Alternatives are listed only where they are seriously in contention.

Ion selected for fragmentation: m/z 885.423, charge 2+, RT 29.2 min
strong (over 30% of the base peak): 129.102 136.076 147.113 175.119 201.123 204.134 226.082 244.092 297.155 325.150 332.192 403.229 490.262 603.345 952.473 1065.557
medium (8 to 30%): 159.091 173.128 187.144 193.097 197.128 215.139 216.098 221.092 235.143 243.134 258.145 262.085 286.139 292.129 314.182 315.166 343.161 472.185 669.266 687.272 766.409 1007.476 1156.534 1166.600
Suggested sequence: ENVM(ox)NTLGEYLSAQGK [0.99]
Chemical formula: C74H120N20O28S; Calculated mass: 1768.8302 Da; Cleavages seen: 12 of 15; Observed mass: 1768.831 Da; Order not fixed by the main ion series: E1-N2, M4-N5, G8-E9
Ions assigned: 147.113 -> y1 +K | 204.134 -> y2 +G | 332.192 -> y3 +Q | 403.229 -> y4 +A | 490.262 -> y5 +S | 603.345 -> y6 +L | 766.409 -> y7 +Y | 952.473 -> y9 +GE | 1065.557 -> y10 +L | 1166.600 -> y11 +T | 244.092 -> b2 +EN | 343.161 -> b3 +V | 129.102 -> y1-H2O | 314.182 -> y3-H2O | 226.082 -> b2-H2O | 325.150 -> b3-H2O | 472.185 -> b4-H2O | 687.272 -> b6-H2O | 216.098 -> a2 | 315.166 -> a3 | 173.128 -> internal-LS-CO | 187.144 -> internal-TL-CO | 197.128 -> internal-TL-H2O | 201.123 -> internal-LS | 215.139 -> internal-TL | 262.085 -> internal-M(ox)N | 136.076 -> Imm-Y

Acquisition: Cleaved with trypsin. Instrument and fragmentation method: Q Exactive, HCD.